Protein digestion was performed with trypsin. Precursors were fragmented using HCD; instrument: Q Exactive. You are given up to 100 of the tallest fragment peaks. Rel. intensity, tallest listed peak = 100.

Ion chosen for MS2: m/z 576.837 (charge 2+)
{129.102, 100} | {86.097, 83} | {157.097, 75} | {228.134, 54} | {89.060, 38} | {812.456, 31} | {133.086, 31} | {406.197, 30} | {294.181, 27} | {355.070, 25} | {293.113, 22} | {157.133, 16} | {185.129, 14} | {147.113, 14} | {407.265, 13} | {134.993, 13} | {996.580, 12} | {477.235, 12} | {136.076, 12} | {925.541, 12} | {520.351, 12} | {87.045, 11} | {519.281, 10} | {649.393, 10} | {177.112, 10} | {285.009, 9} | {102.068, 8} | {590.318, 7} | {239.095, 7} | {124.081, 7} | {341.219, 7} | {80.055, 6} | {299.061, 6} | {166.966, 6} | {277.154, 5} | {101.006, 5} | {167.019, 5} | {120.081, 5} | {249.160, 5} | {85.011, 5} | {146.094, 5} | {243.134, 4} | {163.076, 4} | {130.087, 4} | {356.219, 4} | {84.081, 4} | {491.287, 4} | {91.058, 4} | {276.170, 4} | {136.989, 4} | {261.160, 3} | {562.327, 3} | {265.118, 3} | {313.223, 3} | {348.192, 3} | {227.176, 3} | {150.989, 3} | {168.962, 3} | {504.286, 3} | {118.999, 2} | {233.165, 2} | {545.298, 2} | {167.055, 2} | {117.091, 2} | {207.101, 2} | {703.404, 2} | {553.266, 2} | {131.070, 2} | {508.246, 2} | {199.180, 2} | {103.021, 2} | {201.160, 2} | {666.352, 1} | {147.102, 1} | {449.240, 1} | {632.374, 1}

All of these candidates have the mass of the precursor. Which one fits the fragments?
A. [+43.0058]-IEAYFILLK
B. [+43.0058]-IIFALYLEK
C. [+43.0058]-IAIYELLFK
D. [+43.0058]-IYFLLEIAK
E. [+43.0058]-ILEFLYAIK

The peptide is [+43.0058]-IAIYELLFK (C). For the b and y ions, the match counts are 3 for A, 3 for B, 12 for C, 3 for D and 3 for E.

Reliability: 90%
Labelled peaks: 84.08: imm(K-NH3) | 86.10: imm(L/I) | 120.08: imm(F) | 129.10: a1 | 130.09: y1-NH3 | 136.08: imm(Y) | 147.11: y1 | 157.10: b1 | 157.13: AI-CO internal | 185.13: AI internal | 199.18: LL-CO internal | 227.18: LL internal | 228.13: b2 | 233.17: LF-CO internal | 243.13: EL internal | 261.16: LF internal | 265.12: YE-CO internal | 276.17: y2-H2O | 277.15: y2-NH3 | 293.11: YE internal | 294.18: y2 | 313.22: a3 | 341.22: b3 | 348.19: AIY internal | 356.22: ELL internal | 406.20: IYE internal | 407.27: y3 | 477.24: AIYE internal | 504.29: b4 | 519.28: IYEL internal | 520.35: y4 | 649.39: y5 | 812.46: y6 | 925.54: y7 | 996.58: y8